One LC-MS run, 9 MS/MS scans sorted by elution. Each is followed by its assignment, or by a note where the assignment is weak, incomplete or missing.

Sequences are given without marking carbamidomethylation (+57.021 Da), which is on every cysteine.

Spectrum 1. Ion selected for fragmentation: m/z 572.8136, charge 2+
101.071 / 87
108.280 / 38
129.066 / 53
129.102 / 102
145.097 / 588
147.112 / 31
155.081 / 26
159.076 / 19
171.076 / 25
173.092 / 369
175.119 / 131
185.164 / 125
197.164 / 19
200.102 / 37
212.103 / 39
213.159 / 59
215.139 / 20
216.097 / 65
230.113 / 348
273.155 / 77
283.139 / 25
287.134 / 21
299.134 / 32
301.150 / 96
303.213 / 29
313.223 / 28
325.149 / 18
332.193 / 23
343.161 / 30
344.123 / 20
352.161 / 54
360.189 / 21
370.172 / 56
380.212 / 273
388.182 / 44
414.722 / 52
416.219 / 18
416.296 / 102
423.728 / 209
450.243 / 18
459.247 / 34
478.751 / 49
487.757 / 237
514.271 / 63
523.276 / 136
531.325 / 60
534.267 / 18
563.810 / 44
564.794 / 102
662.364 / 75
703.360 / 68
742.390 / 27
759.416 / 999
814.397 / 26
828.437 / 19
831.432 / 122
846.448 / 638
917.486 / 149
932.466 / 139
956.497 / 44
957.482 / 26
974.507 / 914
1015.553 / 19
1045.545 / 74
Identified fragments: 147.11: y1 +K, 332.19: y3 +NA, 703.36: y6 +EEI, 932.47: y8 +TQ, 1045.55: y9 +L, 523.28: y9++, 213.16: b2 +VL, 129.10: y1-H2O, 814.40: y7-NH3, 514.27: y9-H2O++, 185.16: a2, 563.81: parent-H2O++, 101.07: immonium Q
Plausible peptides:
1) VLTQEEINAK (90%)
Bond coverage: 5 of 9
Measured neutral mass: 1143.613 Da

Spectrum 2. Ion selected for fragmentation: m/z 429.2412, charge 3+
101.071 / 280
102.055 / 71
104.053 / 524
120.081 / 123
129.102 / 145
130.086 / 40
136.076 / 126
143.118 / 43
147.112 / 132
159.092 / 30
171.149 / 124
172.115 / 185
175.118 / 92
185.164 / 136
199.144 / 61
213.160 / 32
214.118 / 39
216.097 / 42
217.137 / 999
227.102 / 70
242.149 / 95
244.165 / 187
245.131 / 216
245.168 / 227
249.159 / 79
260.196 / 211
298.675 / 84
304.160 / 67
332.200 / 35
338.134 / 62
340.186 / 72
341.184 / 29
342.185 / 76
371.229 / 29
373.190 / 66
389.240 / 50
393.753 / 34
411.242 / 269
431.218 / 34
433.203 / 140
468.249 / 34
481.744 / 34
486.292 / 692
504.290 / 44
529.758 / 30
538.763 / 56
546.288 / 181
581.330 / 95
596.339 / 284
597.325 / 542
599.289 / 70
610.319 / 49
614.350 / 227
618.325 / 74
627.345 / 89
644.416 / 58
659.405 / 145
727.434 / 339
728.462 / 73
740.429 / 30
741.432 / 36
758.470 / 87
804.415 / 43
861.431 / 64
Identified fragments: 175.12: y1 +R, 304.16: y2 +E, 433.20: y3 +E, 546.29: y4 +I, 627.35: b5, 740.43: b6 +L, 120.08: b2-H2O++, 610.32: b5-NH3, 101.07: immonium Q, 102.06: immonium E
Plausible peptides:
1) KQLQELIEER (90%)
Bond coverage: 5 of 9
Protein: V-type ATP synthase alpha chain (atpA, A0A414L3Q8)
Species: Bacteroides intestinalis
Measured neutral mass: 1284.702 Da
Another precursor seems to contribute: MLQPELK [z=2] - 147.11: y1, 245.13: b2, 260.20: y2, 373.19: b3, 389.24: y3, 486.29: y4, 599.29: b5, 614.35: y5, 727.43: y6

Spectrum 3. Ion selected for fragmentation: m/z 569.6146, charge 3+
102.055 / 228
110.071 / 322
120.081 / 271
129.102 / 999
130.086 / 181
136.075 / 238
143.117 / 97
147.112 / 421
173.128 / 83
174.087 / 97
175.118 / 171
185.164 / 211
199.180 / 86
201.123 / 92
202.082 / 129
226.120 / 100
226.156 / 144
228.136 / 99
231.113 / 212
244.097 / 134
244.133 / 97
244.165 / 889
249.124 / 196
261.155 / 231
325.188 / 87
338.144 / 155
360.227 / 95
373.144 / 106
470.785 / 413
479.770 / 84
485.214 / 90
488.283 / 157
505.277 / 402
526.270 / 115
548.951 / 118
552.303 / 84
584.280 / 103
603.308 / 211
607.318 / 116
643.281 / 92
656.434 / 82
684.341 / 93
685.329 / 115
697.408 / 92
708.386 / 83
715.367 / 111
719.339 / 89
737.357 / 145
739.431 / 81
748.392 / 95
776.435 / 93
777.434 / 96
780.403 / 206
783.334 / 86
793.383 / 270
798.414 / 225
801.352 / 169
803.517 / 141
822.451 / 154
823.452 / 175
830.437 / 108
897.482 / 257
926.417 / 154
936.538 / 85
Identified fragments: 147.11: y1 +K, 261.16: y2 +N, 360.23: y3 +V, 488.28: y5 +GA, 603.31: y6 +D, 830.44: y8 +NI, 479.77: y9++ +K, 715.37: y13++, 526.27: y14+++ +F, 129.10: y1-H2O, 130.09: y1-NH3, 102.06: a1, 249.12: a2, 228.14: internal GAV, 120.08: immonium F
Plausible peptides:
1) EFNEEVKNIDGAVNK picked at isotope +1 (90%)
Bond coverage: 9 of 14
Measured neutral mass: 1705.822 Da (M+1 peak)

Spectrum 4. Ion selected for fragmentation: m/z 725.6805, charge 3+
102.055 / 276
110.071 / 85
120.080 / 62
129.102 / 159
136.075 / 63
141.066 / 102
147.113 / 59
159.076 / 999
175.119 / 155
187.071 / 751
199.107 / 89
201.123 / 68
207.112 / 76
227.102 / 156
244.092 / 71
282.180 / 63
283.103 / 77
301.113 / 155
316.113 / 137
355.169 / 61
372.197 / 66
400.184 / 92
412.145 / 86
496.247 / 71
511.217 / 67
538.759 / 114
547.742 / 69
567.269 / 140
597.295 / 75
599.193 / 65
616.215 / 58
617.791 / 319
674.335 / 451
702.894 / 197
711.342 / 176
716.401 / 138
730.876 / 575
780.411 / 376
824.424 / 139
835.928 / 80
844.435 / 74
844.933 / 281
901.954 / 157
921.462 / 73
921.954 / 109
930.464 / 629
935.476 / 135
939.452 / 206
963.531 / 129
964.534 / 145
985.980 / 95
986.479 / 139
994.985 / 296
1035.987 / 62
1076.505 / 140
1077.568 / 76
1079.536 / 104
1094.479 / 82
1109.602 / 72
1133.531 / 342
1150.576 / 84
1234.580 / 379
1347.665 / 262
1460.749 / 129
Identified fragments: 175.12: y1 +R, 496.25: y4 +SAY, 597.30: y5 +T, 711.34: y6 +N, 824.42: y7 +I, 939.45: y8 +D, 1076.51: y9 +H, 538.76: y9++, 1133.53: y10 +G, 567.27: y10++, 1234.58: y11 +T, 617.79: y11++, 1347.67: y12 +L, 674.34: y12++, 1460.75: y13 +I, 730.88: y13++, 780.41: y14++ +V, 844.93: y15++ +E, 901.95: y16++ +N, 930.46: y17++ +G, 994.99: y18++ +E, 187.07: b2 +DA, 316.11: b3 +E, 616.22: b6 +GNE, 835.93: y15-H2O++, 921.46: y17-H2O++, 921.95: y17-NH3++, 985.98: y18-H2O++, 986.48: y18-NH3++, 599.19: b6-NH3, 159.08: a2, 244.09: internal NE, 283.10: internal EGN-H2O, 301.11: internal EGN, 400.18: internal GNEV, 102.06: immonium E, 110.07: immonium H, 136.08: immonium Y
Plausible peptides:
1) DAEGNEVILTGHDINTSAYR (99%)
Bond coverage: 16 of 19
Measured neutral mass: 2174.020 Da

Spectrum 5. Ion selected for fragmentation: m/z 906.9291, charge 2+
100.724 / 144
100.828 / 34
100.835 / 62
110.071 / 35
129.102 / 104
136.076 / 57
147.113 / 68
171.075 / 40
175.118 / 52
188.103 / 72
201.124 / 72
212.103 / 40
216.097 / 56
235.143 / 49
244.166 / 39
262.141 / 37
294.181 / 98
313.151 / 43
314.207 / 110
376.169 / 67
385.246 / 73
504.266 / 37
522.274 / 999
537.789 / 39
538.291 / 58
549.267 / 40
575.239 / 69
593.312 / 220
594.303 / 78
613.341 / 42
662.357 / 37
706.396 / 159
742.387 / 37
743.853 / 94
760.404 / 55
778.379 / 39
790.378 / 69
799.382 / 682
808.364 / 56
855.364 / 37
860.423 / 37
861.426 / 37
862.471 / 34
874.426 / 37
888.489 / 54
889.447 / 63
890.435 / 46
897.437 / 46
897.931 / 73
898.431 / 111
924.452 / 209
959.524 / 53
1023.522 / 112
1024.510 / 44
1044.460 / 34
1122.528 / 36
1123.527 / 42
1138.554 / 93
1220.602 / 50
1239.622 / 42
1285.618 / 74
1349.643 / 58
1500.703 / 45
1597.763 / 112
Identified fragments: 175.12: y1 +R, 924.45: y8, 1023.52: y9 +V, 1138.55: y10 +D, 1285.62: y11 +F, 1500.70: y14 +GGT, 1597.76: y15 +P, 799.38: y15++, 216.10: b2 +NT, 313.15: b3 +P, 790.38: y15-H2O++, 188.10: a2, 897.93: parent-H2O++, 212.10: internal PGG, 136.08: immonium Y, 898.43: parent-H2O++ iso1
Plausible peptides:
1) NTPGGTFDVGNNTYSLR (99%)
Bond coverage: 7 of 16
Measured neutral mass: 1811.844 Da

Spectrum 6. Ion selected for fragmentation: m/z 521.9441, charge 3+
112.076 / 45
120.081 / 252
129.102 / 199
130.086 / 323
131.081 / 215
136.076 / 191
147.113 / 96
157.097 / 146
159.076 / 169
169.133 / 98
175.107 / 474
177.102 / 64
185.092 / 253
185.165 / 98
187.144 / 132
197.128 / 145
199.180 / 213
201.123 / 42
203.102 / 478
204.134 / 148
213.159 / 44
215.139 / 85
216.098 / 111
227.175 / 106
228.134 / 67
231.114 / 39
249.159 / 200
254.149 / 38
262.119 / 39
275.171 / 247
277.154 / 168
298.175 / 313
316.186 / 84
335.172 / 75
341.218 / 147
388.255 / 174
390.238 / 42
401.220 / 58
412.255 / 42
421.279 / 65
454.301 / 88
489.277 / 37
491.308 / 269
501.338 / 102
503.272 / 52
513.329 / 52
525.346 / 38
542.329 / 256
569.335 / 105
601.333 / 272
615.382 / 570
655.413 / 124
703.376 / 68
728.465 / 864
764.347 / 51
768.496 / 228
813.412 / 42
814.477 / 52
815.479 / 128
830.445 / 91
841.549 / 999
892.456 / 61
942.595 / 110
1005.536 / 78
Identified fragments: 892.46: y7, 1005.54: y8 +I, 503.27: y8++, 601.33: y10++ +PV, 703.38: y12++ +GF, 159.08: b2 +SA, 216.10: b3 +G, 569.34: y10-CH4SO++, 131.08: a2, 120.08: immonium F
Plausible peptides:
1) SAGFPVIKDLM[Oxidation]VDR (90%)
Bond coverage: 5 of 13
Measured neutral mass: 1562.810 Da
Another precursor seems to contribute: TTLLNIIAGK [z=2] - 147.11: y1, 203.10: b2, 204.13: y2, 275.17: y3, 316.19: b3, 388.26: y4, 501.34: y5, 615.38: y6, 728.47: y7, 841.55: y8, 942.60: y9

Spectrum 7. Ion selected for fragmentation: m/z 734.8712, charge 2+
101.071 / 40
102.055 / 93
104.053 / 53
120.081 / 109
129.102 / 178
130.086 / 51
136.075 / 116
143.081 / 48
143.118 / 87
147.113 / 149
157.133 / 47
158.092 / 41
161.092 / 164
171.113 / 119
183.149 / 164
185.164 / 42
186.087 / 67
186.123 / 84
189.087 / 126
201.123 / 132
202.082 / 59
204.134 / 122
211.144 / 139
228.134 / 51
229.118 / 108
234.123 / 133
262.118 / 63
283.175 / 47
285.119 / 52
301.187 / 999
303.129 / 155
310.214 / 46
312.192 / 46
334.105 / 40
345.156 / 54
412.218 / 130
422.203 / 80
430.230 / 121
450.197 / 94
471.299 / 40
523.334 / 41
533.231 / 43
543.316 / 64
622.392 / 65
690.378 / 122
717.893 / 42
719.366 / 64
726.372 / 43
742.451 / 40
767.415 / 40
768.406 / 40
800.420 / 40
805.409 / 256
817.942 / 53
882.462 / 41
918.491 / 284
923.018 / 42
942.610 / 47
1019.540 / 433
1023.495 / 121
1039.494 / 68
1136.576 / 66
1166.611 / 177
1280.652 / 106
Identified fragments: 147.11: y1 +K, 204.13: y2 +G, 301.19: y3 +P, 430.23: y4 +E, 543.32: y5 +L, 690.38: y6 +F, 805.41: y7 +D, 918.49: y8 +L, 1019.54: y9 +T, 1166.61: y10 +F, 1280.65: y11 +N, 189.09: b2 +TS, 303.13: b3 +N, 450.20: b4 +F, 129.10: y1-H2O, 130.09: y1-NH3, 186.12: y2-H2O, 283.18: y3-H2O, 412.22: y4-H2O, 285.12: b3-H2O, 533.23: b5-H2O, 161.09: a2, 422.20: a4, 201.12: internal LD-CO, 202.08: internal SN, 229.12: internal LD, 234.12: internal NF-CO, 262.12: internal NF, 102.06: immonium E, 120.08: immonium F
Plausible peptides:
1) TSNFTLDFLEPGK (99%)
Bond coverage: 11 of 12
Measured neutral mass: 1467.728 Da

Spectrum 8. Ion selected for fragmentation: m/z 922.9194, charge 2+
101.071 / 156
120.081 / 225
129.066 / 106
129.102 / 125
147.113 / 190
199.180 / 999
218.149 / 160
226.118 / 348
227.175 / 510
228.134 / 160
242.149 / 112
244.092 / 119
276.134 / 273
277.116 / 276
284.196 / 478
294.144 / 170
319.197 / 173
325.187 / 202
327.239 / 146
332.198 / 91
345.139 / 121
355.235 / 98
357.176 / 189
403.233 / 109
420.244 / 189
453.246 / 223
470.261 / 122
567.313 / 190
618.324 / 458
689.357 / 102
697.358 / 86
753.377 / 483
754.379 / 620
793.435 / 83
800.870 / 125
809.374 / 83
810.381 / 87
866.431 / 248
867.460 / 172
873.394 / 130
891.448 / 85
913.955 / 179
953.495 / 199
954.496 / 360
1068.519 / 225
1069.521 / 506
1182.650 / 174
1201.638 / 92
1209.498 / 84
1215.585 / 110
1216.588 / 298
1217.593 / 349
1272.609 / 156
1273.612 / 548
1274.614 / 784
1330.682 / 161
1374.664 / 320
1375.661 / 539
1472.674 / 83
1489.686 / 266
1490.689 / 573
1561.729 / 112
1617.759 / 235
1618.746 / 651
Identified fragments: 294.14: y2 +QF, 618.32: y5 +PQV, 689.36: y6 +A, 276.13: y2-H2O, 277.12: y2-NH3, 1209.50: b12-H2O, 101.07: immonium Q, 120.08: immonium F
Plausible peptides:
1) AYFEASEGAETAPQVQF (60%)
2) something else (40%)
Measured neutral mass: 1843.824 Da
Another precursor seems to contribute: LLGADTGFDSIGEFTTAK [z=2] - 147.11: y1, 218.15: y2, 227.18: b2, 284.20: b3, 319.20: y3, 355.24: b4, 420.24: y4, 470.26: b5, 567.31: y5, 753.38: y7, 953.50: y9, 1068.52: y10, 1215.59: y11, 1272.61: y12

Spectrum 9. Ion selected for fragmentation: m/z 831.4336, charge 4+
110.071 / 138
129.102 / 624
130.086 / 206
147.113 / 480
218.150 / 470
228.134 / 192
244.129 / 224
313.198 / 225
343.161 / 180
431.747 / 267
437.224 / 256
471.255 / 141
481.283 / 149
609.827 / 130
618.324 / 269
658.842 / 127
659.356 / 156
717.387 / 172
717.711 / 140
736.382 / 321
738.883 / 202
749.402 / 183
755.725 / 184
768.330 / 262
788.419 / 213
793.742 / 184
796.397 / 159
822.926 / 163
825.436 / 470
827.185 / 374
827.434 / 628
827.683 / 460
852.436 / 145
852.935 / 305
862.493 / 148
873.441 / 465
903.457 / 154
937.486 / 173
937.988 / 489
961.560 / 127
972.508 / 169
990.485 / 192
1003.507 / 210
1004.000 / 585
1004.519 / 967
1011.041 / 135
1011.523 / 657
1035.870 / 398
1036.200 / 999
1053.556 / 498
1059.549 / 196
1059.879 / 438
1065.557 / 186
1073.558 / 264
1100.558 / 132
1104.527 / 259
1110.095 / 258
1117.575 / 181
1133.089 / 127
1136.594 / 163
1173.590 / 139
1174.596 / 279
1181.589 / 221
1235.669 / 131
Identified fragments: 147.11: y1 +K, 218.15: y2 +A, 903.46: y8, 990.49: y9 +S, 1104.53: y10 +N, 658.84: y12++ +VL, 1003.51: y18++, 1181.59: y21++ +EQV, 313.20: b3 +GVR, 749.40: b7, 862.49: b8 +L, 431.75: b8++, 961.56: b9 +V, 481.28: b9++, 609.83: b11++ +EQ, 659.36: b12++ +V, 1053.56: b19++, 1110.10: b20++ +L, 1035.87: b28+++, 1059.55: b29+++ +A, 130.09: y1-NH3, 618.32: b6-NH3, 1073.56: b10-NH3, 937.99: b17-NH3++, 129.10: a2, 827.19: parent-NH3++++, 827.43: parent-NH3++++ iso1, 827.68: parent-NH3++++ iso2, 1036.20: b28+++ iso1, 1059.88: b29+++ iso1
Plausible peptides:
1) GVRPPQNLVEQVASRPYDVLNSAEAREEAK (90%)
Bond coverage: 13 of 29
Protein: DUF1015 domain-containing protein (DWX27_20805, A0A412NXN6)
Species: Bacteroides intestinalis
Measured neutral mass: 3321.705 Da

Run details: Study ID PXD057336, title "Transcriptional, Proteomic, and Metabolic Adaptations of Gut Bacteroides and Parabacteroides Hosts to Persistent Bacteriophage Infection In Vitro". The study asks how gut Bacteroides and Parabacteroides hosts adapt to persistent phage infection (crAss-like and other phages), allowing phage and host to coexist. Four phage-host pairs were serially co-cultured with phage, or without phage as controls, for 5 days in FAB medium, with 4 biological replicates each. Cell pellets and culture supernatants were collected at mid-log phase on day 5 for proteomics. The protease here was trypsin. For these measurements the instrument was Orbitrap Exploris 480 and fragmentation was done by HCD.